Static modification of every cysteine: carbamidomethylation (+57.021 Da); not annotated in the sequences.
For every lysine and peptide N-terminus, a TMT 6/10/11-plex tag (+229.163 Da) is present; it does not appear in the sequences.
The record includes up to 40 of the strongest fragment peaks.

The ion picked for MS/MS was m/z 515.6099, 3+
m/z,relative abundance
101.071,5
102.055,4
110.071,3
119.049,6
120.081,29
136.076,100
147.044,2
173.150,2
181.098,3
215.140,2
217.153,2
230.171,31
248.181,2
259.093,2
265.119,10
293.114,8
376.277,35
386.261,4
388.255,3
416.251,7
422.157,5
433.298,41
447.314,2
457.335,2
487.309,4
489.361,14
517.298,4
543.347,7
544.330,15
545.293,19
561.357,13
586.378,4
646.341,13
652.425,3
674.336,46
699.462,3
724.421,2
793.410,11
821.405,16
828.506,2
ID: WEEFYQGK - firm
PTMs: only the fixed ones | Error: +0.1 ppm | Backbone bonds with an ion: 7 of 7 | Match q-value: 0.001 | Protein: Bromodomain adjacent to zinc finger domain protein 2A (BAZ2A, Q9UIF9) | Precursor neutral mass: 1543.808 Da
Fragment ions:
mz,ion
101.071,imm(Q)
102.055,imm(E)
120.081,imm(F)
136.076,imm(Y)
217.153,y2^2
230.171,intact tag
259.093,internal EE
376.277,y1
388.255,a1
416.251,b1
433.298,y2
517.298,a2
543.347,y3-H2O
544.330,y3-NH3
545.293,b2
561.357,y3
646.341,a3
674.336,b3
724.421,y4
793.410,a4
821.405,b4

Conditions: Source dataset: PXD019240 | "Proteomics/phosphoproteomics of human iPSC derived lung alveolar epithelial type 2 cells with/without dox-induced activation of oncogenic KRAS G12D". Organism of origin: Homo sapiens. Conditions of this sample: strain: iPSC line with NKX2-1 GFP and SFTPC tdTomato reporters; material: iPSC-derived alveolar epithelial type 2 cells; genotype: doxycycline-inducible KRAS G12D in AAVS1; extract: whole proteome; tmt mix: doxycycline vs vehicle. Protease used: trypsin. The instrument in this experiment was Q Exactive HF-X. Fragment m/z values are singly charged equivalents where a charge could be assigned, and as recorded otherwise.